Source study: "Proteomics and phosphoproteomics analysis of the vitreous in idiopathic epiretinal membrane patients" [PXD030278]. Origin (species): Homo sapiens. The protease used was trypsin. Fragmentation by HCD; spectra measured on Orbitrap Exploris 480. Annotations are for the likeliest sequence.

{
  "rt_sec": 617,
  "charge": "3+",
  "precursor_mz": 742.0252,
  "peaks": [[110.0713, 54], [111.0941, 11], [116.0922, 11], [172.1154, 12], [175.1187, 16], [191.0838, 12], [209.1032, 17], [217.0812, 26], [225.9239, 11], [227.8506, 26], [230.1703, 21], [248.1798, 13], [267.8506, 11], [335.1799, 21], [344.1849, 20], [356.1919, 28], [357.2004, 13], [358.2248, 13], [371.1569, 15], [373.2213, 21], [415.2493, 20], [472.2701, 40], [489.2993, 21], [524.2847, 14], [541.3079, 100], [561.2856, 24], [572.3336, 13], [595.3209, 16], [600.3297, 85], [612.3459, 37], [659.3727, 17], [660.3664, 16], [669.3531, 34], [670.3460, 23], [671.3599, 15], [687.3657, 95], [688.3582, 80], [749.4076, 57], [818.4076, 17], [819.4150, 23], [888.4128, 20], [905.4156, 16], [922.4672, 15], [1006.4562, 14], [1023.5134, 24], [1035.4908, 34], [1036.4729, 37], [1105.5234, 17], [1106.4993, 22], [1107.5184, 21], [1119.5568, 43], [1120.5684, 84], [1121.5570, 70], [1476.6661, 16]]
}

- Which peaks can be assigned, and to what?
  y1 +R = 175.1187, y3 +PT = 373.2213, y5 +PA = 541.3079, y6 +A = 612.3459, y7 +H = 749.4076, y11 = 1119.5568, y18 2+ = 905.4156, b2 +[+229.1629]-GA = 358.2248, b3 +G = 415.2493, b4 +G = 472.2701, b5 +Q = 600.3297, b6 +S = 687.3657, b7 +M = 818.4076, b10 +SEA = 1105.5234, y3-NH3 = 356.1919, y5-NH3 = 524.2847, y6-NH3 = 595.3209, b6-H2O = 669.3531, b6-NH3 = 670.3460, b8-NH3 = 888.4128, a5 = 572.3336, a6 = 659.3727, internal HA = 209.1032, internal SE = 217.0812, internal PTGD = 371.1569, H immonium = 110.0713, intact tag = 230.1703

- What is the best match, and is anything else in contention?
  - [+229.1629]-GAGGQSMSEAPTGDHAPAPTR - 99%

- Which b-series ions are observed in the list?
  b2, b3, b4, b5, b6, b7 and b10.

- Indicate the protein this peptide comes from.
  Latent-transforming growth factor beta-binding protein 2 (LTBP2, Q14767), residues 1390 to 1410.